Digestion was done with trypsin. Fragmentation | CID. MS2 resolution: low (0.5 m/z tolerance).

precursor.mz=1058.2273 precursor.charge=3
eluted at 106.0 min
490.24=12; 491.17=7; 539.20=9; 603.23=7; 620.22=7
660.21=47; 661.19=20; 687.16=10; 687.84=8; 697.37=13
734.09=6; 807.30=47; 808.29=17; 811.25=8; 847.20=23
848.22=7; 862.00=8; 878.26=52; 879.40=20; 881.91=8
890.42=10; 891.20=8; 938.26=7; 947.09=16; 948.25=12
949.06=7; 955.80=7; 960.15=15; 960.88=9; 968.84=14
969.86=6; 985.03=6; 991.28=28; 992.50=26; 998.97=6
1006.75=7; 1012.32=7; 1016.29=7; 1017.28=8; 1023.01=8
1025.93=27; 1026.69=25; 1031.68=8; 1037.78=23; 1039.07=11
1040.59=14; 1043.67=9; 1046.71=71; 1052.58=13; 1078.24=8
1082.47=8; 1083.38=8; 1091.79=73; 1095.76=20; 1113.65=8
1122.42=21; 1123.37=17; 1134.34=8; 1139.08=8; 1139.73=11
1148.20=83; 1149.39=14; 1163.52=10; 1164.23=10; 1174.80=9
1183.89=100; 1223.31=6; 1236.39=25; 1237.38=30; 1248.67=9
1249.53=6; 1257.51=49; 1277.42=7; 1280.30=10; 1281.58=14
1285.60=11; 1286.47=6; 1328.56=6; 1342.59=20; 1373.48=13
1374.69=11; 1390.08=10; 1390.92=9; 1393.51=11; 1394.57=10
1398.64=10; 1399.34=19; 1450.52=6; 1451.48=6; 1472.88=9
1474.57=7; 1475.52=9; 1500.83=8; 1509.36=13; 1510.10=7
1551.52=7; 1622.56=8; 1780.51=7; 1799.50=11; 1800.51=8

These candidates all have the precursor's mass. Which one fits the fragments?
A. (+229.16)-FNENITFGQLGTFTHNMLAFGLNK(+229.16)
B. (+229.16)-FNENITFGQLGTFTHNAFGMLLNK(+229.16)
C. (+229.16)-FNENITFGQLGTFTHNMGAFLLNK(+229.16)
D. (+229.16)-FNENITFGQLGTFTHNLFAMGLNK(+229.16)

Pick A, (+229.16)-FNENITFGQLGTFTHNMLAFGLNK(+229.16). Ion types: b and y; matched: 39 for A, 31 for B, 33 for C and 34 for D.

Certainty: 99%
Explained peaks: y2 = 490.24; y3 = 603.23; y4 = 660.21; y5 = 807.30; y6 = 878.26; y7 = 991.28; y8 = 1122.42; y9 = 1236.39; y10 = 1373.48; y11 = 1474.57; y12^2+ = 811.25; y13^2+ = 862.00; y14^2+ = 890.42; y15^2+ = 947.09; y19^2+ = 1163.52; y23^2+ = 1398.64; b3 = 620.22; b4 = 734.09; b5 = 847.20; b9 = 1280.30; b10 = 1393.51; b11 = 1450.52; b12 = 1551.52; b15^2+ = 968.84; b16^2+ = 1025.93; b17^2+ = 1091.79; b18^2+ = 1148.20; b19^2+ = 1183.89; b20^2+ = 1257.51; b21^2+ = 1285.60; b7-NH3 = 1078.24; b8-H2O = 1134.34; b17-H2O^2+ = 1082.47; b18-H2O^2+ = 1139.08; y10^2+ or y17-H2O^3+ = 687.16; y4 isotope = 661.19; y5 isotope = 808.29; b5 isotope = 848.22; y6 isotope = 879.40; y8 isotope = 1123.37; b10 isotope = 1394.57; b11 isotope = 1451.48